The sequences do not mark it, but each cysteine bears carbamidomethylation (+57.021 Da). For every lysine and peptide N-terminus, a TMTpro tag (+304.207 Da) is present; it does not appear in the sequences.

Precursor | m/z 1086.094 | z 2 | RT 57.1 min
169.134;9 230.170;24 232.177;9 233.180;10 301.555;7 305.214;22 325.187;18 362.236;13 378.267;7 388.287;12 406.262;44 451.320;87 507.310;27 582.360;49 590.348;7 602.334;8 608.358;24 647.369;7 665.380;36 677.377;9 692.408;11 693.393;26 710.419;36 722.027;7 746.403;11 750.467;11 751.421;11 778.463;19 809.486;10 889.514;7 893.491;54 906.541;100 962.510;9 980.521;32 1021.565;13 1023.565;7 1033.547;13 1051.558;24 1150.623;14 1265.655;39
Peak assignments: cleaved tag at 305.214, internal PVQ at 325.187, a1 at 378.267, b1 at 406.262, y1 at 451.320, b2 at 507.310, y2 at 582.360, b3-H2O at 590.348, b3 at 608.358, b4-H2O at 647.369, b4 at 665.380, y3-H2O at 692.408, y3-NH3 at 693.393, y3 at 710.419, a5 at 750.467, b5 at 778.463, y4 at 809.486, y5-NH3 at 889.514, b6 at 893.491, y5 at 906.541, b7-H2O at 962.510, b7 at 980.521, y6 at 1021.565, a8 at 1023.565, b8-H2O at 1033.547, b8 at 1051.558, b9 at 1150.623, b10 at 1265.655
Best match: TTTGLDSAVDPVQMK
Probability correct: 99%
Modifications: only the fixed ones | Share of listed intensity explained: 85% | Bond coverage: 14 of 14 | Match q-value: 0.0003 | Organism: Rattus norvegicus | Neutral mass: 2170.173 Da

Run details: Species sampled: Rattus norvegicus. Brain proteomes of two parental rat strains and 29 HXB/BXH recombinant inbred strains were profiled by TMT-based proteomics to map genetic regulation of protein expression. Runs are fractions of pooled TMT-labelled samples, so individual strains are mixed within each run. Sample details: material: whole brain. The protease here was trypsin. Instrument and fragmentation method: Orbitrap Fusion, HCD.